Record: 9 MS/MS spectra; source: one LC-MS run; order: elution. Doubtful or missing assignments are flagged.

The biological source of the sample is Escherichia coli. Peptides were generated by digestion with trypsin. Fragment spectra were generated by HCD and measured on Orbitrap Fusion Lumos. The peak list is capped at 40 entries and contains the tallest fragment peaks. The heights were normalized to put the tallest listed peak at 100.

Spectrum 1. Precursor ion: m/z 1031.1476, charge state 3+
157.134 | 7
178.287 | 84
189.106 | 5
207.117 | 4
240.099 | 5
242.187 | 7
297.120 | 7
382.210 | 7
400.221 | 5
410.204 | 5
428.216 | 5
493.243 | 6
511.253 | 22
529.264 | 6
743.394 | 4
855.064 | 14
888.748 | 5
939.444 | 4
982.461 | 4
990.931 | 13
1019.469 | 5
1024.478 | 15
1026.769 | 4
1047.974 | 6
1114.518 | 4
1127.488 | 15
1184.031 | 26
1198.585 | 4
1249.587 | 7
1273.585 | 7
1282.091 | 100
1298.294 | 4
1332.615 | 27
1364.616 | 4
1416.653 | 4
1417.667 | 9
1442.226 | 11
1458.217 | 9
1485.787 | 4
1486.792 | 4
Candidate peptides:
* EQGLTPVLC(+57.02)IGETEAEN(+0.98)EAGKTEEVC(+57.02)AR	very likely, 90%
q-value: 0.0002; Source protein: Triosephosphate isomerase (tpiA, P0A860); Location: 118-145; Protein's organism: Escherichia coli; Neutral mass: 3090.421 Da
Peak annotations: [(240.099, "b(2)-H2O"), (297.120, "b(3)-H2O"), (400.221, "a(4)"), (410.204, "b(4)-H2O"), (428.216, "b(4)"), (511.253, "b(5)-H2O"), (529.264, "b(5)"), (990.931, "y(18) 2+"), (1114.518, "b(21) 2+"), (1127.488, "y(20) 2+"), (1184.031, "y(21) 2+"), (1249.587, "y(11)"), (1273.585, "y(23)-NH3 2+"), (1282.091, "y(23) 2+"), (1332.615, "y(24) 2+"), (1364.616, "y(12)"), (1417.667, "y(26) 2+")]

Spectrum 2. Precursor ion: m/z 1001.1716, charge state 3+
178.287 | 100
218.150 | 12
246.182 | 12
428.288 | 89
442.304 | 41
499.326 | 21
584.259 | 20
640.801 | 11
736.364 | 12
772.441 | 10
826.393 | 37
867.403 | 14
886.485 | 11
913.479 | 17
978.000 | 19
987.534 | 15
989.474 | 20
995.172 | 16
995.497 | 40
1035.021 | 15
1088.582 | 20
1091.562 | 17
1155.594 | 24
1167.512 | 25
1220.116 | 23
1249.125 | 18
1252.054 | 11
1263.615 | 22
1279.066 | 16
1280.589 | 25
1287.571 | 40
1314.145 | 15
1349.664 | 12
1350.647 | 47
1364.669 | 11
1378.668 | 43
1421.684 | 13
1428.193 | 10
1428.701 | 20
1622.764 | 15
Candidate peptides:
* RAVIESENSAE(+14.02)RDQLLENLQEGMEVK	long shot, 10%
* RAVIESE(+14.02)NSAERDQLLENLQEGMEVK	long shot, 10%
* RAVIE(+14.02)SENSAERDQLLENLQEGMEVK	long shot, 10%
* RAVIESENSAER(+14.02)DQLLENLQEGMEVK	long shot, 5%
Neutral mass: 3000.493 Da
Peak annotations (best match): [(246.182, "y(2)"), (736.364, "b(13) 2+"), (913.479, "b(16) 2+"), (978.000, "b(17) 2+"), (995.172, "p-H2O 3+"), (995.497, "p-NH3 3+"), (1035.021, "b(18) 2+"), (1091.562, "b(19) 2+"), (1155.594, "b(20) 2+"), (1220.116, "b(21) 2+"), (1314.145, "b(23) 2+"), (1378.668, "b(24) 2+"), (1428.193, "b(25) 2+"), (1428.701, "b(25) 2+ isotope")]

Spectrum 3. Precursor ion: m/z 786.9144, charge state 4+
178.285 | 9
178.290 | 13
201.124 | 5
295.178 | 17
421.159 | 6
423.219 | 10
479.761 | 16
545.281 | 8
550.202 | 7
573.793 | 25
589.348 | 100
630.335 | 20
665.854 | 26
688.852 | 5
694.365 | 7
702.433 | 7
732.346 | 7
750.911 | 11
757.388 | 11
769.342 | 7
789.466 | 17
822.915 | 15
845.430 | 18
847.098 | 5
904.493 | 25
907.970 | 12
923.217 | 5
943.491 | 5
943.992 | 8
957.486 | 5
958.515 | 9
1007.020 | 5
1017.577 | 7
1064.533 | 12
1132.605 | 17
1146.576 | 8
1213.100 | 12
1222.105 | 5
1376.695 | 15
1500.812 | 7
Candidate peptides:
* GHHTDIAIIMGLAGNE(+14.02)PATVDIDSIPGFIR	very likely, 85%
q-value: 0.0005; Source protein: L-serine dehydratase 1 (sdaA, P16095); Location: 59-88; Protein's organism: Escherichia coli; Neutral mass: 3143.628 Da
Peak annotations: [(201.124, "int. TV"), (295.178, "y(5) 2+"), (423.219, "b(8) 2+"), (479.761, "b(9) 2+"), (545.281, "b(10) 2+"), (573.793, "b(11) 2+"), (589.348, "y(5)"), (630.335, "b(12) 2+"), (665.854, "b(13) 2+"), (694.365, "b(14) 2+"), (702.433, "y(6)"), (732.346, "b(7)"), (750.911, "y(14) 2+"), (789.466, "y(7)"), (822.915, "b(16) 2+"), (845.430, "b(8)"), (904.493, "y(8)"), (907.970, "y(17) 2+"), (943.491, "y(18) 2+"), (943.992, "y(18) 2+ isotope"), (957.486, "b(19) 2+"), (958.515, "b(9)"), (1007.020, "b(20) 2+"), (1017.577, "y(9)"), (1064.533, "b(21) 2+"), (1132.605, "y(10)"), (1146.576, "b(11)"), (1213.100, "b(24)-H2O 2+"), (1222.105, "b(24) 2+"), (1500.812, "y(14)")]

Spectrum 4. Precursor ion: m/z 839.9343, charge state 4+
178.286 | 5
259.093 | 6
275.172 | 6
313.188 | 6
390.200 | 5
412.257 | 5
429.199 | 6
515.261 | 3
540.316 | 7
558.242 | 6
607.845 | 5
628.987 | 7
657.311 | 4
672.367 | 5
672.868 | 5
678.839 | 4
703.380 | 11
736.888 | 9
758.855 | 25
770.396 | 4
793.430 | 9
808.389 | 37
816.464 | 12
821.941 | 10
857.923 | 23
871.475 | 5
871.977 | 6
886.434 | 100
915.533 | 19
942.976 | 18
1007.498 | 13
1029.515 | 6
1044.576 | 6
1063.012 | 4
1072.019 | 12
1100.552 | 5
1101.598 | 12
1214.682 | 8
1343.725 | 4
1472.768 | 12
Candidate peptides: no peptide assigned
Neutral mass: 3355.708 Da

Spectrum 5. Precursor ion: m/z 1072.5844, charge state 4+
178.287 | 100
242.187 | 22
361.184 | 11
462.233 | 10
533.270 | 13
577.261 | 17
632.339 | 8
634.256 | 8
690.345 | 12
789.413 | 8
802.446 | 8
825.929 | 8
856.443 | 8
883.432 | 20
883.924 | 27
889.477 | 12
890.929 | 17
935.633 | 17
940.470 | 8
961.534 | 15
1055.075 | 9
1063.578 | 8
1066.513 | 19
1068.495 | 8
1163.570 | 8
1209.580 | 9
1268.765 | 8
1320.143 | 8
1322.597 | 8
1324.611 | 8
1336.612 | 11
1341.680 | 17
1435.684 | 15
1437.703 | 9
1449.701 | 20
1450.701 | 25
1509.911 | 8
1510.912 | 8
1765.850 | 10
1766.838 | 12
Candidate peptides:
* ILGLKPTVIFADQIMYTGFAYAARSGASVGIDDMVIPEKK isolated at M+1	toss-up, 55%
Neutral mass: 4286.308 Da (M+1 peak)
Peak annotations: [(935.633, "b(9)"), (1055.075, "b(19) 2+"), (1268.765, "b(12)"), (1509.911, "b(14)"), (1510.912, "b(14) isotope")]

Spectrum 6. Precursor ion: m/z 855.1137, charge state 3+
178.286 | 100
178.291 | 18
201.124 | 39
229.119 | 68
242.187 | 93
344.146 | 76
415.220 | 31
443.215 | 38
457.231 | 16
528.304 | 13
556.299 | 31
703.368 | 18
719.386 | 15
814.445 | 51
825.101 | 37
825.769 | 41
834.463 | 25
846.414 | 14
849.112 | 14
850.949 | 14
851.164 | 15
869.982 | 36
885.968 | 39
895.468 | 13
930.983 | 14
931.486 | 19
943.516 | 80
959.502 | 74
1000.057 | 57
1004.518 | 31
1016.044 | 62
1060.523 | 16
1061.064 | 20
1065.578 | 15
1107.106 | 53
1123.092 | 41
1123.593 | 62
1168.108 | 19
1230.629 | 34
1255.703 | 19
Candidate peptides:
* VEVN(+0.98)LQAEPEHNRVRIETLC(+57.02)R	toss-up, 55%
Neutral mass: 2562.319 Da
Peak annotations: [(201.124, "a(2)"), (229.119, "b(2)"), (344.146, "int. EVN(+0.98)"), (415.220, "a(4)"), (443.215, "b(4)"), (457.231, "int. EVN(+0.98)L"), (528.304, "a(5)"), (556.299, "b(5)"), (849.112, "p-H2O 3+"), (931.486, "y(15)-H2O 2+"), (943.516, "b(16) 2+"), (1004.518, "y(16) 2+"), (1061.064, "y(17) 2+"), (1168.108, "y(19) 2+")]

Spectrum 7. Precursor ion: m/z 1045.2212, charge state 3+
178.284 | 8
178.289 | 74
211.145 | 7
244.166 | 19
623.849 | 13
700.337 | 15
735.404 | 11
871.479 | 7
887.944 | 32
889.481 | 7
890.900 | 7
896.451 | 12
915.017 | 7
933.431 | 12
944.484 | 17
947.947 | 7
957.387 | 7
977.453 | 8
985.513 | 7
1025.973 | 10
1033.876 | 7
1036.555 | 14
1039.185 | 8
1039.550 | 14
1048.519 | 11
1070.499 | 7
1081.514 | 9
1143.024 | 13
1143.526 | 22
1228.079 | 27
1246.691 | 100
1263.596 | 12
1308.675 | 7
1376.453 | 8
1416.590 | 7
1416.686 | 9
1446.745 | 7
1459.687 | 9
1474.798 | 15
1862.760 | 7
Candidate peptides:
* IKNSVE(+14.02)TMMVNLEGVDIPLGMISQYLPK	long shot, 30%
Neutral mass: 3132.642 Da
Peak annotations: [(211.145, "int. IP"), (244.166, "y(2)"), (623.849, "y(11) 2+"), (735.404, "y(6)"), (887.944, "b(16) 2+"), (944.484, "b(17) 2+"), (985.513, "y(18)-NH3 2+"), (1036.555, "y(9)"), (1039.550, "p-NH3 3+"), (1048.519, "b(9)"), (1246.691, "y(11)"), (1446.745, "y(26) 2+"), (1474.798, "y(13)")]

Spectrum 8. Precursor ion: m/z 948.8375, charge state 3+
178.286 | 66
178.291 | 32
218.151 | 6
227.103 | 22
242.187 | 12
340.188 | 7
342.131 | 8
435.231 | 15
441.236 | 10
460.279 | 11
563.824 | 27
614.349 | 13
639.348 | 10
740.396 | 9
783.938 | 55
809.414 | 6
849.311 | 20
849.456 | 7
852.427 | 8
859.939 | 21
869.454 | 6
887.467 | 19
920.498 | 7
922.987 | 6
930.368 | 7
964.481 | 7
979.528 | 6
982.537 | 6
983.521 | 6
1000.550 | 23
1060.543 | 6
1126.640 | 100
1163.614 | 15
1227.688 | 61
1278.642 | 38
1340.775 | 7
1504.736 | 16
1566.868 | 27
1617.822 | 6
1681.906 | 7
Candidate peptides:
* QVSPNLTFIYDPEITPDDLLLE(+14.02)VAK	long shot, 35%
Neutral mass: 2843.491 Da
Peak annotations: [(218.151, "y(2)"), (227.103, "int. PE"), (340.188, "int. PEI"), (342.131, "int. DPE"), (441.236, "int. PEIT"), (460.279, "y(4)"), (563.824, "y(10) 2+"), (614.349, "y(11) 2+"), (639.348, "b(6)"), (740.396, "b(7)"), (783.938, "y(14) 2+"), (869.454, "b(8)-H2O"), (887.467, "b(8)"), (922.987, "y(16) 2+"), (979.528, "y(17) 2+"), (982.537, "b(9)-H2O"), (983.521, "b(9)-NH3"), (1000.550, "b(9)"), (1126.640, "y(10)"), (1163.614, "b(10)"), (1227.688, "y(11)"), (1278.642, "b(11)"), (1340.775, "y(12)"), (1504.736, "b(13)"), (1566.868, "y(14)"), (1617.822, "b(14)"), (1681.906, "y(15)")]

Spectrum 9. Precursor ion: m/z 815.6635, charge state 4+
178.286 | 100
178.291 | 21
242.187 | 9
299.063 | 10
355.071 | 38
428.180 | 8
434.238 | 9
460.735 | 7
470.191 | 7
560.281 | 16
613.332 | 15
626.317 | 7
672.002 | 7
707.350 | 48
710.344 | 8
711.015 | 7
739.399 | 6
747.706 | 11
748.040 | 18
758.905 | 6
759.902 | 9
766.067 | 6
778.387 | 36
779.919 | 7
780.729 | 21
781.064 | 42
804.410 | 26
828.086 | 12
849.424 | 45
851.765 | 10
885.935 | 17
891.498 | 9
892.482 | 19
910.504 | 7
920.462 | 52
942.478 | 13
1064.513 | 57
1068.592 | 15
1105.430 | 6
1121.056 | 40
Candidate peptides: unknown
Neutral mass: 3258.625 Da